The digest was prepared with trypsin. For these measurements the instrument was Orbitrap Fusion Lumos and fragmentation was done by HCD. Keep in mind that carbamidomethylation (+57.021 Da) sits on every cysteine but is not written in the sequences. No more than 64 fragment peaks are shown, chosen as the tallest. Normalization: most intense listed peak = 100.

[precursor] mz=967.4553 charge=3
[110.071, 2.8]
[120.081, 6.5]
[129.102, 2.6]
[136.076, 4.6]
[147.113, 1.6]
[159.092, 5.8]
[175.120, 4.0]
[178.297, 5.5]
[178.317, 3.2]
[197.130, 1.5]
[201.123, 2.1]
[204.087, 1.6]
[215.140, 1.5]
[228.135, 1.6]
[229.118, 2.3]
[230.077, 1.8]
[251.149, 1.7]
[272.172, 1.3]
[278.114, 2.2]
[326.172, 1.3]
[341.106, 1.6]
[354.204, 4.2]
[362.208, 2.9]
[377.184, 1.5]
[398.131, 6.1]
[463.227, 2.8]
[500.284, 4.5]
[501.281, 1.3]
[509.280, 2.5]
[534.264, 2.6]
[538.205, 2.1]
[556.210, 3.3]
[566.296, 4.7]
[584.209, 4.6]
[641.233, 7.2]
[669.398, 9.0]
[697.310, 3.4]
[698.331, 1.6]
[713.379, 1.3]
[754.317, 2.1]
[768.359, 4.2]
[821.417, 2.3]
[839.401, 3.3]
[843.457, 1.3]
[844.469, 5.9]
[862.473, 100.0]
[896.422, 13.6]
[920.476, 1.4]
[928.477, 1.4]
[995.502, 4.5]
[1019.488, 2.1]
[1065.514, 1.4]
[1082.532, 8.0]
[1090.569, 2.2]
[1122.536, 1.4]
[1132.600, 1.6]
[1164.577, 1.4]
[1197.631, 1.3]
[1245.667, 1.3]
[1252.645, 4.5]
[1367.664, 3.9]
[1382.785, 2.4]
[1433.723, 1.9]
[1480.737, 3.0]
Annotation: imm(Y) at 136.076; imm(W) at 159.092; y1 at 175.120; int(VGA) at 228.135; int(GDG) at 230.077; b4 at 341.106; int(AAYA) at 377.184; b5 at 398.131; y4 at 463.227; y5 at 534.264; b6 at 584.209; b7 at 641.233; b8 at 754.317; y7 at 768.359; y8 at 839.401; y9 at 896.422; y10 at 995.502; y11 at 1082.532; y13 at 1252.645; y14 at 1367.664; y15 at 1480.737
Hits: {"AN[-17.0265]GDGWGLSSSYEIIDGLSVGAAYASSNR": "70%"}
Precursor neutral mass: 2899.344 Da